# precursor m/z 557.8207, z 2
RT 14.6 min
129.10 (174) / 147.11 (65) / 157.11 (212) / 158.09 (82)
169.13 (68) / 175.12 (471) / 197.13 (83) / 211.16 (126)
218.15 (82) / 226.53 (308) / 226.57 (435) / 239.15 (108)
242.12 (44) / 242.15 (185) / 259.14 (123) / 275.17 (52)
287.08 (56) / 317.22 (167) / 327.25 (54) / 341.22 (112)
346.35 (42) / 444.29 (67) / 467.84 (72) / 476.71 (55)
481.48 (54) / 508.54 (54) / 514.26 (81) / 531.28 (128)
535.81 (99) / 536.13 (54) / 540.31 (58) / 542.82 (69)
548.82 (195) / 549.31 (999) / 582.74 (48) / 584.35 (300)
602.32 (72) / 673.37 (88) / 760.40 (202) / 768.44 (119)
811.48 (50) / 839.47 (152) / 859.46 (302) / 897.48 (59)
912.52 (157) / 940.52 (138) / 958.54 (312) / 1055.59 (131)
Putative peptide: RVVSAAPSATR
Estimated confidence: 99%
Alternative assignments: none in contention
Mass error: +1.2 ppm | Matched intensity: 61% | From protein: ABC-type Fe3+-hydroxamate transport system, periplasmic component (Ferpe_0795, H9UBL8) | Measured neutral mass: 1113.627 Da
Fragment ions:
129.10 (174) n/a / 147.11 (65) n/a / 157.11 (212) y1-H2O / 158.09 (82) y1-NH3
169.13 (68) n/a / 175.12 (471) y1 / 197.13 (83) n/a / 211.16 (126) n/a
218.15 (82) n/a / 226.53 (308) n/a / 226.57 (435) n/a / 239.15 (108) b2-NH3
242.12 (44) n/a / 242.15 (185) n/a / 259.14 (123) y2-NH3 / 275.17 (52) n/a
287.08 (56) n/a / 317.22 (167) n/a / 327.25 (54) a3 / 341.22 (112) n/a
346.35 (42) n/a / 444.29 (67) n/a / 467.84 (72) n/a / 476.71 (55) n/a
481.48 (54) n/a / 508.54 (54) n/a / 514.26 (81) y5-NH3 / 531.28 (128) y5
535.81 (99) n/a / 536.13 (54) n/a / 540.31 (58) n/a / 542.82 (69) n/a
548.82 (195) p-H2O²⁺ / 549.31 (999) p-NH3²⁺ / 582.74 (48) n/a / 584.35 (300) b6
602.32 (72) y6 / 673.37 (88) y7 / 760.40 (202) y8 / 768.44 (119) b8
811.48 (50) a9 / 839.47 (152) b9 / 859.46 (302) y9 / 897.48 (59) n/a
912.52 (157) a10 / 940.52 (138) b10 / 958.54 (312) y10 / 1055.59 (131) n/a

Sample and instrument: The sample is from Fervidobacterium pennivorans DSM 9078. Conditions of this sample: strain: DSM 9078; genome: CP003260. The proteins underwent trypsin digestion. The mass spectrometer was Orbitrap Exploris 480.